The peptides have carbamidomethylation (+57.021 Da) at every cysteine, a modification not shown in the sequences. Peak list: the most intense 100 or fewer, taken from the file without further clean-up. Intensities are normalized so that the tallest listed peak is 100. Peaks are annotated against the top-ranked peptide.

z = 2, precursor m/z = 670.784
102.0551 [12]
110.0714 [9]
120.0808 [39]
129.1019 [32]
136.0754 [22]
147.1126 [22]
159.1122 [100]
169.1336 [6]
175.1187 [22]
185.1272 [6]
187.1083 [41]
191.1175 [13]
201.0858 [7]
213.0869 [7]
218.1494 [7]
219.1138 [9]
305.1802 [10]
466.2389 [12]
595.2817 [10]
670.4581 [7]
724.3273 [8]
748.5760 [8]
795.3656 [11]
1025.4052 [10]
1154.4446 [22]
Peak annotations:
immonium E: 102.06
immonium Y: 136.08
a2: 159.11
y1: 175.12
b2: 187.11
internal AE: 201.09
y4: 466.24
y5: 595.28
y6: 724.33
y7: 795.37
y9: 1025.41
y10: 1154.44
Suggested sequence: SVEDDAEEAGYR (confidence 0.99)
Calculated mass: 1339.5528 Da | Intensity explained: 61% | Bond coverage: 7 of 11 | Neutral mass: 1339.553 Da

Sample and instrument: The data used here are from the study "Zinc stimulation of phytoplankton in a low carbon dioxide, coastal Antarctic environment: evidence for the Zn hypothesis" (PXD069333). The sample: organism: marine phytoplankton community (marine metagenome); material: seawater particulate biomass on GFF filter; setting: coastal Antarctic surface ocean, shipboard incubation; treatment: iron + zinc. The digesting enzyme was trypsin. Recorded on Orbitrap Fusion.